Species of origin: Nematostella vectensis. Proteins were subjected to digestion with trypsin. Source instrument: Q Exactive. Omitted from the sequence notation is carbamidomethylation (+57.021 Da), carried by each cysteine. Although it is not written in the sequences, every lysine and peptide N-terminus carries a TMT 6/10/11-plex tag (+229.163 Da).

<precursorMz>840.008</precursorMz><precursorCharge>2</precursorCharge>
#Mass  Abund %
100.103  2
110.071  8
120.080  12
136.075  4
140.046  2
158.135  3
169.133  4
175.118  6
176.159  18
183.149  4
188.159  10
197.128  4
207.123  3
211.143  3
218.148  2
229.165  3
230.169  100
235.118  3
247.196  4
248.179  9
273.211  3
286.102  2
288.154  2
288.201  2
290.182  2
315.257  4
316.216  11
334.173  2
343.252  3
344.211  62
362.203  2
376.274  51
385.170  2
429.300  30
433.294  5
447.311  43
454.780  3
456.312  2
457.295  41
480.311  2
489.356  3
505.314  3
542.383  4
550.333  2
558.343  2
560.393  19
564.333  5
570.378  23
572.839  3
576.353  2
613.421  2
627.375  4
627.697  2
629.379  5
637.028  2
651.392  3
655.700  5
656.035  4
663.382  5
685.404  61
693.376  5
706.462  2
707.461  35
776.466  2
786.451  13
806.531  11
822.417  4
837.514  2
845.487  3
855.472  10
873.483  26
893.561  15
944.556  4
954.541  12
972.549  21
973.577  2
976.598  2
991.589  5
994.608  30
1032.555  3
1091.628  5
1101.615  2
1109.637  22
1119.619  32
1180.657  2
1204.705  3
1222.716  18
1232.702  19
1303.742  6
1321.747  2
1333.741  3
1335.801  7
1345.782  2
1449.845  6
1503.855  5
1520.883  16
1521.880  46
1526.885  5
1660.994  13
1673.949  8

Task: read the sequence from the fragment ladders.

Precursor: m/z 840.008; charge: 2+; neutral mass: 1678.001 Da.

y series, read from the C-terminus, beginning at water plus a proton (19.018):
y1 376.274: +357.256 = K(+229.16)
y2 447.311: +71.037 = A
y3 560.393: +113.082 = L/I
y4 707.461: +147.068 = F
y5 806.531: +99.070 = V
y6 893.561: +87.030 = S
y7 994.608: +101.047 = T
y8 1109.637: +115.029 = D
y9 1222.716: +113.079 = L/I
y10 1335.801: +113.085 = L/I
Interval from the last y ion to the full peptide (MH+): 343.21 = N with the terminal +229.16

Reading the b ions from the N-terminus, with a proton (1.007) as the start:
b1 344.211: +343.204 = N with the terminal +229.16
b2 457.295: +113.084 = L/I
b3 570.378: +113.083 = L/I
b4 685.404: +115.026 = D
b5 786.451: +101.047 = T
b6 873.483: +87.032 = S
b7 972.549: +99.066 = V
b8 1119.619: +147.070 = F
b9 1232.702: +113.083 = L/I
b10 1303.742: +71.040 = A
End of the b ladder to MH+ - H2O: 357.26 = K(+229.16)

Matched to NILDTSVFIAK, 1678.007 Da calc. Telling L from I takes more than these masses.

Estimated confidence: confident
Matched peaks: 120.080 [imm F]; 230.169 [whole tag]; 288.154 [internal TSV]; 316.216 [a1]; 334.173 [internal SVF]; 344.211 [b1]; 376.274 [y1]; 429.300 [a2]; 447.311 [y2]; 457.295 [b2]; 542.383 [a3]; 560.393 [y3]; 570.378 [b3]; 685.404 [b4]; 707.461 [y4]; 786.451 [b5]; 806.531 [y5]; 845.487 [a6]; 855.472 [b6-H2O]; 873.483 [b6]; 893.561 [y6]; 944.556 [a7]; 954.541 [b7-H2O]; 972.549 [b7]; 976.598 [y7-H2O]; 994.608 [y7]; 1091.628 [y8-H2O]; 1101.615 [b8-H2O]; 1109.637 [y8]; 1119.619 [b8]; 1204.705 [y9-H2O]; 1222.716 [y9]; 1232.702 [b9]; 1303.742 [b10]; 1335.801 [y10]